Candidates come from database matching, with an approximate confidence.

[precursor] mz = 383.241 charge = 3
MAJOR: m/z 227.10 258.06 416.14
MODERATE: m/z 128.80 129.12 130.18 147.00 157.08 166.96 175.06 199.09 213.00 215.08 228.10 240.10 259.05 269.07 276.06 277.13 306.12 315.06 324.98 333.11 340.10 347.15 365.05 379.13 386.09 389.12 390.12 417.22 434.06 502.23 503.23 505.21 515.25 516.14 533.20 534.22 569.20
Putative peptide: KGFTVLLLEK
Confidence: 99%
Competing matches: none
Mods: none
Theoretical neutral mass: 1146.7012 Da
Explained intensity: 44%
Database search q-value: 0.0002
Species: Trichodesmium erythraeum
Observed mass: 1146.701 Da
Ion assignments:
147.00 → y1
276.06 → y2
389.12 → y3
502.23 → y4
333.11 → b3
166.96 → b3 2+
434.06 → b4
533.20 → b5
416.14 → b4-H2O
258.06 → b5-H2O 2+ or y2-H2O
390.12 → y3 iso1
417.22 → b4-H2O iso1

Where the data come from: This sample is of Trichodesmium erythraeum IMS101 origin. Sample details: strain: IMS101. Digestion was done with trypsin. MS instrument: Orbitrap Fusion. MS2 resolution: low (0.5 m/z tolerance).